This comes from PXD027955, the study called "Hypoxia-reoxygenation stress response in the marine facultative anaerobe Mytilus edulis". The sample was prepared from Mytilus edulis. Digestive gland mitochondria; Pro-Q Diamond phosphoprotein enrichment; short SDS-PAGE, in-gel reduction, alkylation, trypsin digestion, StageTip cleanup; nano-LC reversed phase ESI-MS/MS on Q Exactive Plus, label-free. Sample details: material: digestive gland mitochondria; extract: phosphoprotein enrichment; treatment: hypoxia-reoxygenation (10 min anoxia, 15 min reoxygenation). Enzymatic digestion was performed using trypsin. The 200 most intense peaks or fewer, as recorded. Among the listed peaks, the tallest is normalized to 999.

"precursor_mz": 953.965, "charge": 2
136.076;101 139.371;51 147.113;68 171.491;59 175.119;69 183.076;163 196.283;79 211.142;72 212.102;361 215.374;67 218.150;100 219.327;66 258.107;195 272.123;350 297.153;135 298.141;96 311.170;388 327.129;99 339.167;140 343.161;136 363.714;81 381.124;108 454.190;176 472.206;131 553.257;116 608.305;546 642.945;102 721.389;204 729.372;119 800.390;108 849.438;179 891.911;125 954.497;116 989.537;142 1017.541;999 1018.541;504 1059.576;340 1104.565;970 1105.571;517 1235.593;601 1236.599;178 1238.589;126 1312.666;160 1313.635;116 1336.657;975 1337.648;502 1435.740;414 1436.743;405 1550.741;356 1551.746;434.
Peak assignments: y1 = 147.11; b2-H2O = 183.08; y2 = 218.15; b3 = 258.11; GVD internal = 272.12; PAQ internal = 297.15; b4-H2O = 339.17; AGVD internal = 343.16; b5-H2O = 454.19; b5 = 472.21; b6-H2O = 553.26; y6 = 608.31; y7 = 721.39; y8 = 849.44; y10 = 1017.54; y10 13C = 1018.54; y11 = 1104.57; y11 13C = 1105.57; y12 = 1235.59; y12 13C = 1236.60; y13 = 1336.66; y14 = 1435.74; y14 13C = 1436.74; y15 = 1550.74; y15 13C = 1551.75
ID: EAGVDVTMSPAQLGTTMAK - firm
Chemical formula: C79H135N21O29S2
Calculated mass: 1905.9176 Da
Intensity explained: 71%
Bonds covered: 12 of 18
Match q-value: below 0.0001
Organism: Mytilus edulis
Measured neutral mass: 1905.915 Da